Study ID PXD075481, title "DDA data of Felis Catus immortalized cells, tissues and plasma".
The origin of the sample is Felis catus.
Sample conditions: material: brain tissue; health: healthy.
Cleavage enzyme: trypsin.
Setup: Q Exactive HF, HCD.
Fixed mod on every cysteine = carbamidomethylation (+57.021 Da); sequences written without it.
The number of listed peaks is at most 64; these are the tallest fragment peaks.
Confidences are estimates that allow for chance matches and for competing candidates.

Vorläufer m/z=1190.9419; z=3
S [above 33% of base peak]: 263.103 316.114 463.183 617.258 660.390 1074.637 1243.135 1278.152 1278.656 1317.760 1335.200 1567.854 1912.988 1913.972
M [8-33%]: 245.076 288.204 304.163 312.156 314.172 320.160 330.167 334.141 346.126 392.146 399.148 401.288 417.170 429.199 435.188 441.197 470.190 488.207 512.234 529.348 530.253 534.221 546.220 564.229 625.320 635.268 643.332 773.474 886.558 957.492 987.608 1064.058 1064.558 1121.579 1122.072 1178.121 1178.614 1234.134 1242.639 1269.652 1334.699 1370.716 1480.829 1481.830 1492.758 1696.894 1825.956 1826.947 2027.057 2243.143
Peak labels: 288.204 -> y(2) +LR, 401.288 -> y(3) +L, 529.348 -> y(4) +Q, 660.390 -> y(5) +M, 773.474 -> y(6) +I, 886.558 -> y(7) +L, 987.608 -> y(8) +T, 1074.637 -> y(9) +S, 1317.760 -> y(11) +KD, 1480.829 -> y(12) +Y, 1567.854 -> y(13) +S, 1696.894 -> y(14) +E, 1825.956 -> y(15) +E, 1912.988 -> y(16) +S, 1064.058 -> y(18)^2+ +TL, 1121.579 -> y(19)^2+ +D, 1178.121 -> y(20)^2+ +L, 1242.639 -> y(21)^2+ +E, 1278.152 -> y(22)^2+ +A, 1334.699 -> y(23)^2+ +I, 1234.134 -> y(21)-NH3^2+, 1269.652 -> y(22)-NH3^2+, 312.156 -> int(LDT-H2O), 314.172 -> int(IAE), 330.167 -> int(LDT), 334.141 -> int(AFD), 346.126 -> int(SEE), 429.199 -> int(AELD), 1064.558 -> y(18)^2+ 13C, 1122.072 -> y(19)^2+ 13C, 1178.614 -> y(20)^2+ 13C, 1243.135 -> y(21)^2+ 13C, 1278.656 -> y(22)^2+ 13C, 1335.200 -> y(23)^2+ 13C, 1481.830 -> y(12) 13C, 1826.947 -> y(15) 13C
ID: LAKAAFDDAIAELDTLSEESYKDSTLIMQLLR
Est. probability: 0.99
Chemical formula: C157H256N38O54S; Mass error: -3.8 ppm; Matched intensity: 59%; Cleavages seen: 20 of 31; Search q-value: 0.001; Residues whose order the peaks leave open: L1-A9, T15-L16, K22-D23, L31-R32